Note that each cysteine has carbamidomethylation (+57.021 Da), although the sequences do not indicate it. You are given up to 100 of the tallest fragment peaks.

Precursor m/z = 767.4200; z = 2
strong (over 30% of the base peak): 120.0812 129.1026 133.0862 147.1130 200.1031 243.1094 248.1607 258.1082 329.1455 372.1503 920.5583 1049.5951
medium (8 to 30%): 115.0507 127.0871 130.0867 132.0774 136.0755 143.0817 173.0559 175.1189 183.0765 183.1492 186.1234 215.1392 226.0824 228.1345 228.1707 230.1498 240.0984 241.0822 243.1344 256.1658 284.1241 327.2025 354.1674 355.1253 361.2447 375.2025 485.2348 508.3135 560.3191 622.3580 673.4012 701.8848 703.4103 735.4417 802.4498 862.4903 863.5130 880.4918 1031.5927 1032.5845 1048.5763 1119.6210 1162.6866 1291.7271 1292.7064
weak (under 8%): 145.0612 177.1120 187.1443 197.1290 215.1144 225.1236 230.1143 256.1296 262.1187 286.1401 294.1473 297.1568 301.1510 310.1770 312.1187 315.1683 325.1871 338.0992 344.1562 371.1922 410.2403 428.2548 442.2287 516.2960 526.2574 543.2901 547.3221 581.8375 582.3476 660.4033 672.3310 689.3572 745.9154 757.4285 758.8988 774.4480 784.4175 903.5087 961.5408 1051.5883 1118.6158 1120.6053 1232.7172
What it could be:
#1 (carb)-AQELEGKLNFLTK (0.99)
Modifications: carbamylation on the N-terminus | Calculated mass: 1532.8199 Da | Mass error: +3.6 ppm | Backbone bonds with an ion: 11 of 12 | Taxon: Homo sapiens | Order not fixed by the main ion series: G6-K7
Peak labels: {"115.0507": "b1", "120.0812": "F immonium", "129.1026": "y1-H2O", "130.0867": "y1-NH3", "147.1130": "y1", "186.1234": "int(GK)", "187.1443": "int(LT-CO)", "197.1290": "int(LT-H2O)", "215.1144": "a2", "215.1392": "int(LT)", "225.1236": "int(EL-H2O)", "226.0824": "b2-NH3", "228.1345": "int(LN)", "230.1143": "int(QE-CO)", "230.1498": "y2-H2O", "240.0984": "int(QE-H2O)", "243.1094": "b2", "243.1344": "int(EL)", "248.1607": "y2", "258.1082": "int(QE)", "262.1187": "int(NF)", "297.1568": "int(EGK-H2O)", "315.1683": "int(EGK)", "344.1562": "a3", "355.1253": "b3-NH3", "361.2447": "y3", "371.1922": "int(QEL)", "372.1503": "b3", "375.2025": "int(LNF)", "485.2348": "b4", "508.3135": "y4", "516.2960": "y9-H2O²⁺", "622.3580": "y5", "701.8848": "y12-NH3²⁺", "735.4417": "y6", "758.8988": "precursor-NH3²⁺", "920.5583": "y8", "1031.5927": "y9-H2O", "1049.5951": "y9", "1162.6866": "y10", "1291.7271": "y11"}

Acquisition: The sample material stems from Homo sapiens. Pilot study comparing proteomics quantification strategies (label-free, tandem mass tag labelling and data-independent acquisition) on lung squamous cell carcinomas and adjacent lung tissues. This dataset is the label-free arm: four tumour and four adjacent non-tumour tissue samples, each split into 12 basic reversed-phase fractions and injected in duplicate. Tissue protein digested; peptides fractionated by basic reversed-phase LC into 12 fractions; label-free LC-MS/MS on Q Exactive (data-dependent acquisition), duplicate injections. Sample details: material: lung tissue; clinical group: lung squamous cell carcinoma tumor; method: label-free LC-MS/MS, Q Exactive, basic reversed-phase fractionation; fraction: bRPLC fraction 01. Proteolytic enzyme: trypsin. Fragmentation was done with HCD.